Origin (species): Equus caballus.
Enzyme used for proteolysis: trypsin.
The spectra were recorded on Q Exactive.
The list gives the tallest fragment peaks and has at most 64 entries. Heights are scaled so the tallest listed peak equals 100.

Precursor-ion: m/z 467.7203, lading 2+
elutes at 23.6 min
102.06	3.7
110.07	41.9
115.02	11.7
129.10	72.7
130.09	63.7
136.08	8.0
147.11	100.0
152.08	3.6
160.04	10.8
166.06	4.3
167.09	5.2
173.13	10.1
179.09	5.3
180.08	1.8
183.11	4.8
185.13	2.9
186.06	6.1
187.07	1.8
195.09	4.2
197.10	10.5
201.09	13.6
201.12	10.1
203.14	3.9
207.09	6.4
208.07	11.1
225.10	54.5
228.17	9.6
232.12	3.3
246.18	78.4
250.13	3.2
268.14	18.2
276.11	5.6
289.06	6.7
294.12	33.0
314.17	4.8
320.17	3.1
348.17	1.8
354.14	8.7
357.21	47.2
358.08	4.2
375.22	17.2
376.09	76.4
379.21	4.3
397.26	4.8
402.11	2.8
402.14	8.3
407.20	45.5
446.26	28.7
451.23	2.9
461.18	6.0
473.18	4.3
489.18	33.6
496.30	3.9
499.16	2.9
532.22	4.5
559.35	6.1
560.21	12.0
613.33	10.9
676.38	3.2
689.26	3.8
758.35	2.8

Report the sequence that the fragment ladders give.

The precursor at m/z 467.7203 with charge 2+ has a neutral mass of 933.426 Da.

y ladder from the C-terminus, baseline water + proton = 19.018:
y1 147.11: +128.09 = K
y2 246.18: +99.07 = V
y3 375.22: +129.04 = E
y4 446.26: +71.04 = A
y5 559.35: +113.09 = L/I
From the final y ion to the whole peptide (MH+): 375.08 = an unresolved gap

b ladder, read from the N-terminal end, beginning with a proton (1.007):
b2 225.10: +224.09 = a gap consistent with H + S
b3 376.09: +150.99 = C(+47.98)
b4 489.18: +113.09 = L/I
b5 560.21: +71.03 = A
b6 689.26: +129.05 = E
Step from the final b ion to the whole peptide (MH+ - H2O): 227.16 = a gap consistent with K + V

What the steps support is [224.09]C[Trioxidation]LAEVK; they leave the rest open. L = Leu or Ile.

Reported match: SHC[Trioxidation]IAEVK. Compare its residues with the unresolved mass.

SH weighs 224.091, for the gap of 224.09.
Peptide mass: 933.423 Da (calculated).

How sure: 90%
Fragment annotation: Imm-E = 102.06; Imm-H = 110.07; y1-H2O = 129.10; y1-NH3 = 130.09; y1 = 147.11; internal-IA = 185.13; a2 = 197.10; internal-AE = 201.09; b2-H2O = 207.09; b2 = 225.10; y2-H2O = 228.17; y2 = 246.18; internal-HC[Trioxidation] = 289.06; internal-IAE = 314.17; y3-H2O = 357.21; b3-H2O = 358.08; y3 = 375.22; b3 = 376.09; internal-HC[Trioxidation]I = 402.14; y4 = 446.26; a4 = 461.18; internal-HC[Trioxidation]IA = 473.18; b4 = 489.18; a5 = 532.22; y5 = 559.35; b5 = 560.21; b6 = 689.26